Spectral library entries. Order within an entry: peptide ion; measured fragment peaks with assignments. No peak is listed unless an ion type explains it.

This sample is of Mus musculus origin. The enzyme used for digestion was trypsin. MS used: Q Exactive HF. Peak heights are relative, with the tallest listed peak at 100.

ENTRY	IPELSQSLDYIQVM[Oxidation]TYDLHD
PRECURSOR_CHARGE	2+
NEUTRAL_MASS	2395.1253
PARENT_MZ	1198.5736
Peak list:
1. 340.187[100] "b3"
2. 271.104[53] "y2"
3. 846.365[21] "y7-CH4SO"
4. 384.186[20] "y3"
5. 211.145[19] "b2"
6. 499.215[18] "y4"
7. 662.280[16] "y5"
8. 945.428[15] "y8-CH4SO"
9. 763.328[15] "y6"
10. 183.149[14] "a2"
11. 983.501[14] "b9"
12. 425.275[13] "a4"
13. 453.270[13] "b4"
14. 910.363[12] "y7"
15. 253.093[11] "y2-H2O"
16. 1120.467[8] "y9-NH3"
17. 1250.566[7] "y10"
18. 555.280[7] "internal-PELSQ"
19. 1073.490[7] "y9-CH4SO"
20. 1146.553[7] "b10"
21. 1528.690[6] "y12"
22. 737.388[6] "b7-H2O"
23. 392.184[6] "internal-LDY"
24. 755.390[6] "b7"
25. 427.221[6] "internal-PELS"
26. 1137.493[5] "y9"
27. 366.181[5] "y3-H2O"
28. 540.305[5] "b5"
29. 1128.551[5] "b10-H2O"
Probability correct: 0.99

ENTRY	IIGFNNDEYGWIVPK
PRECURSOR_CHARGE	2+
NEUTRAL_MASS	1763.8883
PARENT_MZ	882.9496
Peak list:
1. 244.166[100] "y2"
2. 199.181[60] "a2"
3. 129.102[30] "y1-H2O"
4. 226.155[27] "y2-H2O"
5. 343.234[22] "y3"
6. 136.076[22] "imm. Y"
7. 147.113[21] "y1"
8. 227.177[21] "b2"
9. 284.197[17] "b3"
10. 862.480[14] "y7"
11. 159.092[13] "imm. W"
12. 177.103[12] "internal-GF-CO"
13. 130.086[9] "y1-NH3"
14. 699.417[8] "y6"
15. 991.529[8] "y8"
16. 357.191[8] "internal-GWI"
17. 1334.646[8] "y11"
18. 407.168[8] "internal-YGW"
19. 244.108[7] "internal-GW"
20. 1220.596[6] "y10"
21. 520.252[6] "internal-YGWI"
22. 205.098[5] "internal-GF"
23. 456.318[5] "y4"
24. 197.129[5] "internal-VP"
25. 344.121[4] "internal-NND"
26. 1539.736[4] "y13 M+1"
27. 229.094[4] "internal-NN"
28. 1538.724[4] "y13"
Probability correct: 0.99

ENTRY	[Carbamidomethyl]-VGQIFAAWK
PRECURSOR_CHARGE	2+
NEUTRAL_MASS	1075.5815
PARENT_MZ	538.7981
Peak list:
1. 129.102[100] "a1"
2. 84.081[27] "imm. K-NH3"
3. 333.192[17] "y2"
4. 622.335[14] "y5"
5. 159.092[11] "imm. W"
6. 342.177[11] "b3"
7. 214.119[11] "b2"
8. 147.113[11] "y1"
9. 186.124[10] "a2"
10. 86.097[9] "imm. L/I"
11. 120.081[8] "imm. F"
12. 404.232[8] "y3"
13. 475.269[7] "y4"
14. 735.420[7] "y6"
15. 920.498[7] "y8"
16. 186.088[5] "internal-GQ"
17. 130.087[5] "y1-NH3"
18. 101.071[5] "imm. Q"
19. 290.150[5] "internal-FAA"
20. 332.197[4] "internal-IFA"
21. 84.045[3] "imm. Q-NH3"
22. 258.124[3] "internal-AW"
23. 261.160[3] "internal-IF"
24. 219.112[3] "internal-FA"
25. 299.171[3] "internal-GQI"
26. 316.163[2] "y2-NH3"
27. 214.154[2] "internal-QI-CO"
28. 455.259[2] "b4"
29. 403.234[2] "internal-IFAA"
30. 242.150[2] "internal-QI"
31. 233.165[2] "internal-IF-CO"
32. 389.218[2] "internal-QIF"
33. 230.130[1] "internal-AW-CO"
34. 315.182[1] "y2-H2O"
35. 325.147[1] "b3-NH3"
Probability correct: 0.90

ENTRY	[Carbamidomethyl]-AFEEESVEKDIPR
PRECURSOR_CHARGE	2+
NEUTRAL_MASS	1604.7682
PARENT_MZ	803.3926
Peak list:
1. 248.139[100] "a2"
2. 1330.649[76] "y11"
3. 385.256[61] "y3"
4. 943.520[59] "y8"
5. 1201.608[49] "y10"
6. 1072.562[43] "y9"
7. 757.421[36] "y6"
8. 120.081[35] "imm. F"
9. 272.172[32] "y2"
10. 1477.725[28] "y12"
11. 276.135[26] "b2"
12. 628.378[25] "y5"
13. 856.489[18] "y7"
14. 175.119[17] "y1"
15. 1183.595[16] "y10-H2O"
16. 405.175[16] "b3"
17. 500.283[15] "y4"
18. 1312.641[15] "y11-H2O"
19. 534.219[10] "b4"
20. 259.091[9] "internal-EE"
21. 1221.528[8] "b10"
22. 1313.628[8] "y11-NH3"
23. 1054.553[7] "y9-H2O"
24. 732.288[7] "b6-H2O"
25. 241.081[6] "internal-EE-H2O"
26. 406.161[6] "internal-FEE"
27. 255.145[5] "y2-NH3"
28. 388.134[5] "internal-EEE"
29. 258.145[5] "internal-EK"
30. 601.305[4] "y10++"
31. 663.260[4] "b5"
32. 370.122[4] "internal-EEE-H2O"
33. 240.132[4] "internal-EK-H2O"
Probability correct: 0.85